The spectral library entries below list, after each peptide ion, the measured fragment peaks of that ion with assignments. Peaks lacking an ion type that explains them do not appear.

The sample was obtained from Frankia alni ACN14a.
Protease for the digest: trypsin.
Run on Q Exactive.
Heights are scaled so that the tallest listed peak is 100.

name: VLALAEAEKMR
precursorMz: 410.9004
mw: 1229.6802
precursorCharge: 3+
peaks:
- [947.500, 10, "y8"]
- [834.415, 68, "y7"]
- [817.387, 3, "y7-NH3"]
- [763.376, 35, "y6"]
- [745.362, 4, "y6-H2O"]
- [634.334, 36, "y5"]
- [566.317, 4, "y10^2"]
- [563.299, 12, "y4"]
- [509.772, 21, "y9^2"]
- [474.253, 22, "y8^2"]
- [434.257, 13, "y3"]
- [417.711, 38, "y7^2"]
- [385.209, 3, "internal ALAE"]
- [382.192, 9, "y6^2"]
- [373.186, 13, "y6-H2O^2"]
- [317.671, 7, "y5^2"]
- [306.160, 7, "y2"]
- [298.210, 4, "internal LAL"]
- [272.125, 4, "internal AEA"]
- [256.167, 10, "internal ALA"]
- [213.160, 22, "b2"]
- [201.087, 13, "internal AE"]
- [185.165, 74, "a2"]
- [185.129, 63, "internal LA"]
- [175.119, 28, "y1"]
- [173.092, 9, "internal AE-CO"]
- [158.093, 7, "y1-NH3"]
- [157.134, 83, "internal LA-CO"]
- [112.087, 3, "imm. R-NH3"]
- [102.055, 4, "imm. E"]
- [86.097, 100, "imm. L/I"]
Posterior probability: 99%

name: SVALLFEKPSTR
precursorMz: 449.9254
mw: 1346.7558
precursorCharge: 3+
peaks:
- [977.543, 10, "y8"]
- [864.458, 23, "y7"]
- [717.389, 18, "y6"]
- [588.346, 16, "y5"]
- [581.335, 18, "y10^2"]
- [545.817, 6, "y9^2"]
- [489.274, 17, "y8^2"]
- [460.251, 29, "y4"]
- [443.226, 2, "y4-NH3"]
- [432.733, 13, "y7^2"]
- [350.193, 1, "y6-H2O^2"]
- [298.213, 10, "internal ALL"]
- [294.678, 4, "y5^2"]
- [284.197, 3, "internal VAL"]
- [277.119, 3, "internal FE"]
- [276.167, 5, "y2"]
- [261.159, 4, "internal LF"]
- [259.140, 6, "y2-NH3"]
- [258.145, 6, "b3"]
- [249.124, 5, "internal FE-CO"]
- [240.135, 3, "b3-H2O"]
- [233.165, 6, "internal LF-CO"]
- [227.176, 8, "internal LL"]
- [199.181, 21, "internal LL-CO"]
- [187.108, 22, "b2"]
- [185.129, 20, "internal AL"]
- [175.119, 15, "y1"]
- [171.113, 2, "internal VA"]
- [159.113, 100, "a2"]
- [158.092, 3, "y1-NH3"]
- [157.134, 19, "internal AL-CO"]
- [120.081, 8, "imm. F"]
Posterior probability: 99%

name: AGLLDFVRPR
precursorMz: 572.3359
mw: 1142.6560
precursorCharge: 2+
peaks:
- [902.521, 6, "y7"]
- [885.498, 18, "y7-NH3"]
- [872.497, 7, "b8"]
- [789.438, 16, "y6"]
- [772.410, 29, "y6-NH3"]
- [674.406, 11, "y5"]
- [657.384, 15, "y5-NH3"]
- [563.333, 7, "prec-H2O^2"]
- [536.818, 13, "y9^2"]
- [527.339, 5, "y4"]
- [510.316, 8, "y4-NH3"]
- [508.308, 11, "y8^2"]
- [451.763, 13, "y7^2"]
- [428.272, 4, "y3"]
- [411.246, 6, "y3-NH3"]
- [395.222, 8, "y6^2"]
- [337.708, 85, "y5^2"]
- [272.173, 37, "y2"]
- [255.147, 9, "y2-NH3"]
- [242.150, 38, "b3"]
- [229.118, 8, "internal LD"]
- [201.123, 5, "internal LD-CO"]
- [175.119, 25, "y1"]
- [171.113, 4, "internal GL"]
- [143.118, 4, "internal GL-CO"]
- [129.066, 4, "b2"]
- [120.081, 7, "imm. F"]
- [112.087, 8, "imm. R-NH3"]
- [101.071, 4, "a2"]
- [86.097, 100, "imm. L/I"]
Posterior probability: 99%

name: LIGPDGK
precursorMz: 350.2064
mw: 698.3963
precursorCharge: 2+
peaks:
- [586.321, 7, "y6"]
- [473.236, 46, "y5"]
- [455.226, 6, "y5-H2O"]
- [416.216, 5, "y4"]
- [327.130, 5, "internal GPDG"]
- [319.160, 6, "y3"]
- [270.109, 5, "internal GPD"]
- [227.175, 6, "b2"]
- [213.088, 2, "internal PD"]
- [204.135, 21, "y2"]
- [199.181, 52, "a2"]
- [186.124, 5, "y2-H2O"]
- [171.113, 2, "internal IG"]
- [155.081, 4, "internal GP"]
- [147.113, 6, "y1"]
- [143.118, 2, "internal IG-CO"]
- [130.087, 3, "y1-NH3"]
- [129.102, 9, "y1-H2O"]
- [127.087, 5, "internal GP-CO"]
- [86.097, 100, "imm. L/I"]
- [84.081, 5, "imm. K-NH3"]
- [70.066, 13, "imm. P"]
Posterior probability: 99%

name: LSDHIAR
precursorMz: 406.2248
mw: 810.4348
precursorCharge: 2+
peaks:
- [698.359, 11, "y6"]
- [611.326, 14, "y5"]
- [496.299, 33, "y4"]
- [453.205, 6, "b4"]
- [435.199, 1, "b4-H2O"]
- [425.212, 5, "a4"]
- [397.216, 9, "prec-H2O^2"]
- [359.240, 32, "y3"]
- [349.683, 59, "y6^2"]
- [340.678, 18, "y6-H2O^2"]
- [340.124, 8, "internal SDH"]
- [322.113, 2, "internal SDH-H2O"]
- [306.166, 23, "y5^2"]
- [298.140, 1, "b3-H2O"]
- [297.164, 7, "y5-H2O^2"]
- [253.092, 6, "internal DH"]
- [251.149, 4, "internal HI"]
- [248.653, 50, "y4^2"]
- [246.156, 19, "y2"]
- [225.098, 2, "internal DH-CO"]
- [223.155, 1, "internal HI-CO"]
- [201.124, 8, "b2"]
- [183.112, 2, "b2-H2O"]
- [175.119, 44, "y1"]
- [173.129, 19, "a2"]
- [158.092, 7, "y1-NH3"]
- [157.108, 2, "y1-H2O"]
- [112.088, 8, "imm. R-NH3"]
- [110.072, 18, "imm. H"]
- [86.097, 100, "imm. L/I"]
Posterior probability: 99%

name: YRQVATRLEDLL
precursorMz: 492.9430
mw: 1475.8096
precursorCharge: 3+
peaks:
- [673.365, 9, "b11^2"]
- [616.823, 100, "b10^2"]
- [559.315, 3, "b9^2"]
- [448.231, 2, "b3"]
- [438.245, 2, "b7^2"]
- [320.172, 2, "b2"]
- [171.113, 1, "internal VA"]
- [143.118, 1, "internal VA-CO"]
- [136.075, 3, "imm. Y"]
- [132.102, 17, "y1"]
- [102.056, 2, "imm. E"]
Posterior probability: 99%